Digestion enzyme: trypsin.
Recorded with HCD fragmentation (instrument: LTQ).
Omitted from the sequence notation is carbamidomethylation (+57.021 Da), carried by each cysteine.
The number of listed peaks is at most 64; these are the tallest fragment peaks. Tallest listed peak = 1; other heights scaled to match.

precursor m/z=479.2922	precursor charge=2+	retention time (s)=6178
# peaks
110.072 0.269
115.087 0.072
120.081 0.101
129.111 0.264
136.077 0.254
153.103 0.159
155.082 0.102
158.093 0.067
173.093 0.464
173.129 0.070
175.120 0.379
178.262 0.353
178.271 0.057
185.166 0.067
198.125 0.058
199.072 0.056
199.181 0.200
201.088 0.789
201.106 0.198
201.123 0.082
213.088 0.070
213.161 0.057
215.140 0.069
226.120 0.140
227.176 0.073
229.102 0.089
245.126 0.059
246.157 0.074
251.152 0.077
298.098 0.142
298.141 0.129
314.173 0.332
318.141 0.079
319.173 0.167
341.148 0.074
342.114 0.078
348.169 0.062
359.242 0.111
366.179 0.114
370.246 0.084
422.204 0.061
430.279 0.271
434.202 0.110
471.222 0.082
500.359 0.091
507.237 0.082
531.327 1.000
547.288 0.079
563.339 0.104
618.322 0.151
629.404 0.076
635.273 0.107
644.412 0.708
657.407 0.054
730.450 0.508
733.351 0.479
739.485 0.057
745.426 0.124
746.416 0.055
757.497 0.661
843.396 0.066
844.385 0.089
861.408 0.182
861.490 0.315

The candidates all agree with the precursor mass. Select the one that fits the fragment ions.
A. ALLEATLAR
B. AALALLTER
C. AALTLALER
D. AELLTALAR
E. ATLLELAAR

Option D, AELLTALAR.

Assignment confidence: 0.99
Fragment matches:
y_1 175.120
y_2 246.157
y_3 359.242
y_4 430.279
y_5 531.327
y_6 644.412
y_7 757.497
b_2 201.088
b_3 314.173
y_1-NH3 158.093
y_7-H2O 739.485
y_7-H2O^2 370.246
a_2 173.093
internal LL-CO 199.181
internal LT 215.140
internal LL 227.176